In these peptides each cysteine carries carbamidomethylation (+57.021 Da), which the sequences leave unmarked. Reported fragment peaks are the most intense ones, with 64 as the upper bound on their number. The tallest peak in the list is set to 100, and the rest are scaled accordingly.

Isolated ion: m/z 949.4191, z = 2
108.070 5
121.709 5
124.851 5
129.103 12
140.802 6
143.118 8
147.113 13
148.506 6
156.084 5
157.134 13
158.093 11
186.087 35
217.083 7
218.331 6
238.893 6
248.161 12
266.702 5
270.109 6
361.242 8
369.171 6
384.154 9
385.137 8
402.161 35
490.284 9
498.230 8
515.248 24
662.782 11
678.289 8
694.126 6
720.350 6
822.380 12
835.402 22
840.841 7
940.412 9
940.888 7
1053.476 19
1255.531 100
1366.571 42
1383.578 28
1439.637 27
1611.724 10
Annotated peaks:
147.113: y1 +K
248.161: y2 +T
361.242: y3 +L
490.284: y4 +E
835.402: y7 +SEE
1053.476: y9 +SM
1255.531: y11 +N(deam)S
1383.578: y12 +Q
1611.724: y14 +DL
186.087: b2 +NA
402.161: b4 +TD
515.248: b5 +L
129.103: y1-H2O
1366.571: y12-NH3
270.109: b3-NH3
384.154: b4-H2O
385.137: b4-NH3
158.093: a2
940.412: parent-H2O^2+
217.083: int. TD
Assignment: NATDLQN(deam)SSMSEEELTK
Probability: 0.99
Runners-up: n/a
Precursor error: -1.2 ppm
Explained intensity: 72%
Cleavages seen: 11 of 16
Precursor neutral mass: 1896.824 Da

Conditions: Organism: Homo sapiens. The sample: method: Q Exactive, LC-MS/MS. Proteins were proteolysed with trypsin. Spectra were acquired by HCD fragmentation.